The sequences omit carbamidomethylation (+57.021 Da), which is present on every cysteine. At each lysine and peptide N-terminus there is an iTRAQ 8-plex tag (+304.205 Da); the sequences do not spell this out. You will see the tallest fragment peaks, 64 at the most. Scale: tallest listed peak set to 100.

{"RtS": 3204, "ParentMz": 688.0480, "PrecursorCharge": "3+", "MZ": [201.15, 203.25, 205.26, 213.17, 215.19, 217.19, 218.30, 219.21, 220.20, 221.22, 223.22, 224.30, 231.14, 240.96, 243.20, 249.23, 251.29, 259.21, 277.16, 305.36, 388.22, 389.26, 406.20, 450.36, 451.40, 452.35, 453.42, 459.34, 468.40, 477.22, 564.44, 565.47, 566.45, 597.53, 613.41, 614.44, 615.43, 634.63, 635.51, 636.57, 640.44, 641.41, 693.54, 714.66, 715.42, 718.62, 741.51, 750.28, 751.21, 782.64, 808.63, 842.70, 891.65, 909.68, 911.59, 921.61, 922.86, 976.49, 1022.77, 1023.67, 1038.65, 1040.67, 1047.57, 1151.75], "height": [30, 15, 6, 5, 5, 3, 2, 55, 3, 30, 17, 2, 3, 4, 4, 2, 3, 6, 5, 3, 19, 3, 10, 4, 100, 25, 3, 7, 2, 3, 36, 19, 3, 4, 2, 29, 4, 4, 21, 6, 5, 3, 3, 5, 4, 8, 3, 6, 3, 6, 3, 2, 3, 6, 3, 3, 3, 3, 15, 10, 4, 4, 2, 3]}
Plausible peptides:
  FLQDTIEEM[Oxidation]ALK, probability 99%
Modifications: oxidation on M9
Elemental formula: C78[13C]14H152N20[15N]2O28S
Calculated monoisotopic mass: 2061.1278 Da
Precursor error: -2.7 ppm
Backbone bonds with an ion: 9 of 11
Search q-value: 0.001
Stretches of unproven order: F1-Q3
Labelled peaks: 451.40 [y1], 564.44 [y2], 635.51 [y3], 636.57 [y3 M+1], 693.54 [b3], 782.64 [y4], 808.63 [b4], 891.65 [b5-H2O], 909.68 [b5], 911.59 [y5], 1022.77 [b6], 1023.67 [b6 M+1], 1040.67 [y6], 1151.75 [b7]

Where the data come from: The biological material was derived from Rattus rattus. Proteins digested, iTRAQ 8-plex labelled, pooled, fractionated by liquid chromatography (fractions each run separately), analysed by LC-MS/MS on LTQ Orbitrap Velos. Sample conditions: material: INS-1E insulinoma cells; strain: INS-1E. Enzymatic digestion was performed using trypsin. Mass spectrometer: LTQ Orbitrap Velos. Fragmentation method: CID. Fragment masses are of low resolution, good to about 0.5 m/z.